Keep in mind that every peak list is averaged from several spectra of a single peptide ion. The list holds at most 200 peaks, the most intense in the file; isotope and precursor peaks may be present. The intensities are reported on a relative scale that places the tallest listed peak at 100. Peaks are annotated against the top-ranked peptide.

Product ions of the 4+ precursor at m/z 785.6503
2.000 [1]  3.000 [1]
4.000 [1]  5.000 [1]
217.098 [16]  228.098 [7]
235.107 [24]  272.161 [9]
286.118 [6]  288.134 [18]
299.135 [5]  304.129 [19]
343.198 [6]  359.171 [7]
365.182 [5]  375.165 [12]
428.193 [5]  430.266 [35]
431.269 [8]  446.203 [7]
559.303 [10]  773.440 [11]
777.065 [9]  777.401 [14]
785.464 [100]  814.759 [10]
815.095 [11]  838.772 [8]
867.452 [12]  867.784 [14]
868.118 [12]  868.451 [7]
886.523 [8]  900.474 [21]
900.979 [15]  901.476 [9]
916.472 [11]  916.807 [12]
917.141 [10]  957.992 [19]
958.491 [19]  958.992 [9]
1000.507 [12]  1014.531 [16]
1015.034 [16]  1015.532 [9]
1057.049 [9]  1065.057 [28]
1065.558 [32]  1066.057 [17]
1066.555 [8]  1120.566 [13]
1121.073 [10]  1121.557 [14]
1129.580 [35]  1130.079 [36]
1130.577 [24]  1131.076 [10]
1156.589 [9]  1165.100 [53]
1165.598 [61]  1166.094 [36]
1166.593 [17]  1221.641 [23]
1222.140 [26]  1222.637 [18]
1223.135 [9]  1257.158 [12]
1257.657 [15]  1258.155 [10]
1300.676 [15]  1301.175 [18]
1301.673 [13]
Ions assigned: b2-H2O = 217.098 | b2 = 235.107 | internal SAL = 272.161 | b3-H2O = 304.129 | internal SALA = 343.198 | b4-H2O = 375.165 | y4 = 430.266 | y4 M+1 = 431.269 | y5 = 559.303 | y7 = 773.440 | y20+++ = 777.065 | y20+++ M+1 = 777.401 | y21+++ = 814.759 | y21+++ M+1 = 815.095 | y23+++ = 867.452 | y23+++ M+1 = 867.784 | y23+++ M+2 = 868.118 | y23+++ M+3 = 868.451 | y8 = 886.523 | y15++ = 900.474 | y15++ M+1 = 900.979 | y15++ M+2 = 901.476 | y24+++ = 916.472 | y24+++ M+1 = 916.807 | y24+++ M+2 = 917.141 | y16++ = 957.992 | y16++ M+1 = 958.491 | y16++ M+2 = 958.992 | y17++ = 1014.531 | y17++ M+1 = 1015.034 | y17++ M+2 = 1015.532 | y18++ = 1065.057 | y18++ M+1 = 1065.558 | y18++ M+2 = 1066.057 | y18++ M+3 = 1066.555 | y19-H2O++ = 1120.566 | y19-H2O++ M+1 = 1121.073 | y19-H2O++ M+2 = 1121.557 | y19++ = 1129.580 | y19++ M+1 = 1130.079 | y19++ M+2 = 1130.577 | y19++ M+3 = 1131.076 | y20-NH3++ = 1156.589 | y20++ = 1165.100 | y20++ M+1 = 1165.598 | y20++ M+2 = 1166.094 | y20++ M+3 = 1166.593 | y21++ = 1221.641 | y21++ M+1 = 1222.140 | y21++ M+2 = 1222.637 | y21++ M+3 = 1223.135 | y22++ = 1257.158 | y22++ M+1 = 1257.657 | y22++ M+2 = 1258.155 | y23++ = 1300.676 | y23++ M+1 = 1301.175 | y23++ M+2 = 1301.673
Rank 1: FSSAFSALAETLDNQEEREKLTIEPSVK
P(correct): 99%
Intensity explained: 84%
Source protein: Chain length determinant protein (wzzB, P76372)
Protein positions: 99-126

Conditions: The sample was sourced from Escherichia coli. Acquired with HCD fragmentation.